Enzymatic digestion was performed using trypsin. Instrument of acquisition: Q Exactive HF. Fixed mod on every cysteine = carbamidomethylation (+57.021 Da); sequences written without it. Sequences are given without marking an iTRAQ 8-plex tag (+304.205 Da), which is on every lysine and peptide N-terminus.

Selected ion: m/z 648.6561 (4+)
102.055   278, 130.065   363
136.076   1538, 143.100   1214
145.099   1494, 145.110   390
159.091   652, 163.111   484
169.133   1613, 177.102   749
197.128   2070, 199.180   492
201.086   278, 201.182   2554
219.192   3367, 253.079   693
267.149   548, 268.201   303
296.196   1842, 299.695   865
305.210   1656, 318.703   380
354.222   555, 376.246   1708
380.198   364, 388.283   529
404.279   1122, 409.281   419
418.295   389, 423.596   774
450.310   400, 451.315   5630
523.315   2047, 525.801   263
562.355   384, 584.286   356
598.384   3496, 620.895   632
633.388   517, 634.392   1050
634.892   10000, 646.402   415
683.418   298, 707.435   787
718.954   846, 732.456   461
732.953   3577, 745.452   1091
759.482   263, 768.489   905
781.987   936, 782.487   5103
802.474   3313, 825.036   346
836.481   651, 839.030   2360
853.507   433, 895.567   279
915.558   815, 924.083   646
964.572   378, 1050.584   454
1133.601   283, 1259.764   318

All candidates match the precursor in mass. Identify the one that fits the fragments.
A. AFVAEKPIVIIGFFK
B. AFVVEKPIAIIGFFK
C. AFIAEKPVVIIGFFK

The answer is C. Count the b and y ions that match: 14 for A, 12 for B and 17 for C.

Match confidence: 99%
Marked peaks: 451.315 = y1 | 598.384 = y2 | 299.695 = y2++ | 745.452 = y3 | 802.474 = y4 | 915.558 = y5 | 376.246 = b1 | 523.315 = b2 | 707.435 = b4 | 836.481 = b5 | 634.892 = b6++ | 683.418 = b7++ | 732.953 = b8++ | 782.487 = b9++ | 839.030 = b10++ | 895.567 = b11++ | 924.083 = b12++ | 169.133 = int. PV-CO | 197.128 = int. PV | 201.086 = int. AE | 296.196 = int. PVV | 409.281 = int. PVVI | 633.388 = int. AEK | 102.055 = E immonium | 305.210 = whole tag